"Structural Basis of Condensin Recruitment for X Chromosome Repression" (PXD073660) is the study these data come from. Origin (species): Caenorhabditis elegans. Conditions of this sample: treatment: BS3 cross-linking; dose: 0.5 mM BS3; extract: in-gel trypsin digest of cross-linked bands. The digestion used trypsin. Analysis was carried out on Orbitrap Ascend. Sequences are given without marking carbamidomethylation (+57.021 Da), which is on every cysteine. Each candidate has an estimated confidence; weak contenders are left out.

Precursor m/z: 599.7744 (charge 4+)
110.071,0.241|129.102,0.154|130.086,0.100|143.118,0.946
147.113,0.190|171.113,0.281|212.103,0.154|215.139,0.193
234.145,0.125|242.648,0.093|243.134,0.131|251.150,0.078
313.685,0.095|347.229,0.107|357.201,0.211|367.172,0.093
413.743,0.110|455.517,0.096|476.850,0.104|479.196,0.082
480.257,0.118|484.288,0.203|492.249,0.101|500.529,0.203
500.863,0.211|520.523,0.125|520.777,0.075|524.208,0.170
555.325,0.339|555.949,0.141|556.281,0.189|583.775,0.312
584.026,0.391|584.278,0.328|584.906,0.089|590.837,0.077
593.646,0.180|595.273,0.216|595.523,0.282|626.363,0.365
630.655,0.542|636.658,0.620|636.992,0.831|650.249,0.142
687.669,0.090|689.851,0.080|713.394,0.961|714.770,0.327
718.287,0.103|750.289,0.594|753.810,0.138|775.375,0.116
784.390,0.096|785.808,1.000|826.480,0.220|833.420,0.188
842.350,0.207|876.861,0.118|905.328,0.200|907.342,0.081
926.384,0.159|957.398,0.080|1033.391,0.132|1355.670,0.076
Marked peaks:
- immonium H, 110.071
- y1-H2O, 129.102
- y1-NH3, 130.086
- y1, 147.113
- y2, 234.145
- y4^2, 242.648
- int HL, 251.150
- y6^2, 313.685
- y3, 347.229
- y7^2, 357.201
- int SAAH, 367.172
- y8^2, 413.743
- b11^3, 476.850
- y4, 484.288
- b12^3, 500.529
- b12^3 13C, 500.863
- b13^3, 524.208
- y5, 555.325
- precursor-H2O^4, 595.273
- precursor-NH3^4, 595.523
- y6, 626.363
- b10^2, 650.249
- y7, 713.394
- b11^2, 714.770
- b12^2, 750.289
- b13^2, 785.808
- y8, 826.480
- b14^2, 842.350
- b15-H2O^2, 876.861
- b7, 905.328
- b8, 1033.391
Candidates: {"(+42.01)-MEESRDDQHEEAALSAAHLSK": 0.85}
Chemical formula: C97H154N30O39S
Matched intensity: 51%
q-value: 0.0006
Taxon: Caenorhabditis elegans
Observed mass: 2395.068 Da
Order not shown by the fragments: M1-D7, H9-E10